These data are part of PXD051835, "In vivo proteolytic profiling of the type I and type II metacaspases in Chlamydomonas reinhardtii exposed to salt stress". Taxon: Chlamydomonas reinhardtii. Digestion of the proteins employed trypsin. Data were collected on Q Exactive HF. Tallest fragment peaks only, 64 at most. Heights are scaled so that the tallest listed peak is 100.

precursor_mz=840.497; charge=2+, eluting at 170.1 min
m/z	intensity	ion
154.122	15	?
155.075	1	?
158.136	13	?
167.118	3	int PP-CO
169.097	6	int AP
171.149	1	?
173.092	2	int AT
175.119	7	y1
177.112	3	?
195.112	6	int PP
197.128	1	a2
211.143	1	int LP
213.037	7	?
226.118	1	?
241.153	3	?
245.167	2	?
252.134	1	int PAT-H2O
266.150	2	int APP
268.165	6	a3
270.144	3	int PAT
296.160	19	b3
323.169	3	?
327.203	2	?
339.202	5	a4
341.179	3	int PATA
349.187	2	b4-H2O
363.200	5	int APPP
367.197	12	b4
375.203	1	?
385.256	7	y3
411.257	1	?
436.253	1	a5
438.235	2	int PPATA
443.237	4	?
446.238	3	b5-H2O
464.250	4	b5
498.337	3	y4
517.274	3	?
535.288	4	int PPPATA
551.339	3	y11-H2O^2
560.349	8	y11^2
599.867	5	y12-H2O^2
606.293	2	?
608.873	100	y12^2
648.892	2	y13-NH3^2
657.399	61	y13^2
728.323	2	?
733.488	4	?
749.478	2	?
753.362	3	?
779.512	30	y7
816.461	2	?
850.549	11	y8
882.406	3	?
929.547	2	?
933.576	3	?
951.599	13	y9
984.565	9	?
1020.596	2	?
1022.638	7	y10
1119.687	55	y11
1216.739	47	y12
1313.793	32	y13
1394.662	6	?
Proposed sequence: (pyro)-QLAAPPPATAPALLPLR 99%
Modified residues: cyclisation to pyroglutamate on the N-terminus; Chemical formula: C79H130N20O20; Theoretical neutral mass: 1678.9770 Da; Matched intensity: 83%; Bonds covered: 11 of 16; Protein match: Pherophorin domain-containing protein (CHLRE_03g192250v5, A0A2K3DYH1); Location: 249-265; Species: Chlamydomonas reinhardtii